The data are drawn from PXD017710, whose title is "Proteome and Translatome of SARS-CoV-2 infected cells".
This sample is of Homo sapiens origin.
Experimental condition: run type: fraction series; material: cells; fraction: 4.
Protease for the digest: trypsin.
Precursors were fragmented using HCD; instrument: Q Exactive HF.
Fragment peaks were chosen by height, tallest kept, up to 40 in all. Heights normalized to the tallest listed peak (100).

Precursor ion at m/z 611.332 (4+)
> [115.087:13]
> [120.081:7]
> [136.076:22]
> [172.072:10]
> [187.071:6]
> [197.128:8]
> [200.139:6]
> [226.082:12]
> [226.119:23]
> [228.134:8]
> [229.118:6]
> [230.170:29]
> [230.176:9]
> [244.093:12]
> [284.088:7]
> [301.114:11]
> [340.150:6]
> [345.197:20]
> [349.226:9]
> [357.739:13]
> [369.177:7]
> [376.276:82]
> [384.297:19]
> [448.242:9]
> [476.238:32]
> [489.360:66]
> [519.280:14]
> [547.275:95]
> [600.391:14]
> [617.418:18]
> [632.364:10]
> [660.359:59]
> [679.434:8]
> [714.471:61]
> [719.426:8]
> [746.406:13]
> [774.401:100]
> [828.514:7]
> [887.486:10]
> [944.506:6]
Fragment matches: 376.276 -> y1, 489.360 -> y2, 617.418 -> y3, 714.471 -> y4, 357.739 -> y4++, 828.514 -> y5, 345.197 -> b1, 476.238 -> b2, 547.275 -> b3, 660.359 -> b4, 774.401 -> b5, 887.486 -> b6, 944.506 -> b7, 600.391 -> y3-NH3, 349.226 -> y4-NH3++, 448.242 -> a2, 519.280 -> a3, 632.364 -> a4, 746.406 -> a5, 172.072 -> internal-GN, 187.071 -> internal-DA, 200.139 -> internal-LN-CO, 226.082 -> internal-NE-H2O, 226.119 -> internal-PQ, 228.134 -> internal-LN, 229.118 -> internal-ID, 244.093 -> internal-NE, 301.114 -> internal-GNE, 230.170 -> whole tag
Call: (tmt)-DMALNIGNEIDAQNPQIK(tmt) [0.99]
Modifications: a TMT 6/10/11-plex tag on the N-terminus and a TMT 6/10/11-plex tag on K18 | Molecular formula: C99[13C]8H178N26[15N]2O34S | Calculated monoisotopic mass: 2441.2990 Da | Matched intensity: 87% | Bond coverage: 12 of 17 | Neutral mass: 2441.299 Da | Residues the ladder does not order: N8-Q13